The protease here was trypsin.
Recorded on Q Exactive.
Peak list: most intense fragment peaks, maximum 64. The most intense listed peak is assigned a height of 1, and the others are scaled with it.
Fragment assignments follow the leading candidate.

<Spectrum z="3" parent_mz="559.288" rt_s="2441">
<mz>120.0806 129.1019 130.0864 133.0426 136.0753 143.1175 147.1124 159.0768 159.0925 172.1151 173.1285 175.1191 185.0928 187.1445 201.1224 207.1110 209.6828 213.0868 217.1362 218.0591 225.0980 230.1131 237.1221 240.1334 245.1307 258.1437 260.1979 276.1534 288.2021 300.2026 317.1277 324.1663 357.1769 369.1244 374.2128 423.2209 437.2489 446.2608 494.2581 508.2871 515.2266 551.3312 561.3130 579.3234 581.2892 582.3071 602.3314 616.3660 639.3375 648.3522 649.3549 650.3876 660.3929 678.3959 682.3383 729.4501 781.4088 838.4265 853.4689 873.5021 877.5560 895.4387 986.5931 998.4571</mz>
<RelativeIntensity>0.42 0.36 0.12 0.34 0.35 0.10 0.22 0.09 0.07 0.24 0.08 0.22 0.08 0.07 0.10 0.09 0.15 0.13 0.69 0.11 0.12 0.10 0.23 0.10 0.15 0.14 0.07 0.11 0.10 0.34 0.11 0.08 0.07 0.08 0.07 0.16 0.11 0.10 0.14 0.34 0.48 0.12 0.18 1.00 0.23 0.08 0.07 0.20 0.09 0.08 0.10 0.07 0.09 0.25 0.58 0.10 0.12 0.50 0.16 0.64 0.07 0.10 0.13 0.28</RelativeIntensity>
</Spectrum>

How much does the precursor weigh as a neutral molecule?
With 1.00728 as the proton mass, (m/z − 1.00728) × 3 = 1674.842 Da.

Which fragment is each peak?
147.1124: y1, 276.1534: y2, 423.2209: y3, 494.2581: y4, 581.2892: y5, 682.3383: y6, 781.4088: y7, 998.4571: y9, 225.0980: b2, 324.1663: b3, 437.2489: b4, 508.2871: b5, 579.3234: b6, 678.3959: b7, 838.4265: b8, 895.4387: b9, 129.1019: y1-H2O, 130.0864: y1-NH3, 258.1437: y2-H2O, 561.3130: b6-H2O, 551.3312: a6, 159.0768: internal-SA, 173.1285: internal-VT-CO, 201.1224: internal-VT, 218.0591: internal-C[Carbamidomethyl]G, 317.1277: internal-VC[Carbamidomethyl]G, 120.0806: imm(F), 133.0426: imm(C(cam))

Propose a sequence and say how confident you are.
HSVLAAVC[Carbamidomethyl]GVTSAFEK
Probability: 0.99

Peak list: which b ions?
b2, b3, b4, b5, b6, b7, b8 and b9.

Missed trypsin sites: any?
No site was missed.

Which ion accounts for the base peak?
What appears at m/z 579.3234 is b6, namely the first 6 residues (HSVLAA), charge 1+.